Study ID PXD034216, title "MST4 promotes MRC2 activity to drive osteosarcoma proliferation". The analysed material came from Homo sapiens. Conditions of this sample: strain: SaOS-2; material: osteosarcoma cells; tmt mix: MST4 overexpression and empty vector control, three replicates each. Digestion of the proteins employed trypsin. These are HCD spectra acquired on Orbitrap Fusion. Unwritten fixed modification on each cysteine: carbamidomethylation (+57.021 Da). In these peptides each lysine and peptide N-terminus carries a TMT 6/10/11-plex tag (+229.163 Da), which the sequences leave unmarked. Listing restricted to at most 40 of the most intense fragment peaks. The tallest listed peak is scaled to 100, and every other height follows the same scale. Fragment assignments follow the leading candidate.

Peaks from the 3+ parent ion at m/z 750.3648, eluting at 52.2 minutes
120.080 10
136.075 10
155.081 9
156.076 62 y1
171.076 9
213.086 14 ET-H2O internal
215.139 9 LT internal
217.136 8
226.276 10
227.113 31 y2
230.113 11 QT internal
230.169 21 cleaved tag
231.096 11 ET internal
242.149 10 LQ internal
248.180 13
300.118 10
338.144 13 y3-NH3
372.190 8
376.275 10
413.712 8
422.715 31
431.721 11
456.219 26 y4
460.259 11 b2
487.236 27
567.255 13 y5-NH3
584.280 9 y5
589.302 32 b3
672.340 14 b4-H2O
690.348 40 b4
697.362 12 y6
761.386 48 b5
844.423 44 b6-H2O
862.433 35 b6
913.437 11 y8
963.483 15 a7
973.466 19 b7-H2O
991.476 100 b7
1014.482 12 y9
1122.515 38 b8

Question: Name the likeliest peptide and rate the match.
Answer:
1. TEETATEMLTSELQTQAH	0.99

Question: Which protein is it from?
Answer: A-kinase anchor protein 12 (AKAP12, Q02952), residues 1564 to 1581.

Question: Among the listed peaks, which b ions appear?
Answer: b2, b3, b4, b5, b6, b7 and b8.

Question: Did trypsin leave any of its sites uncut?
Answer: No.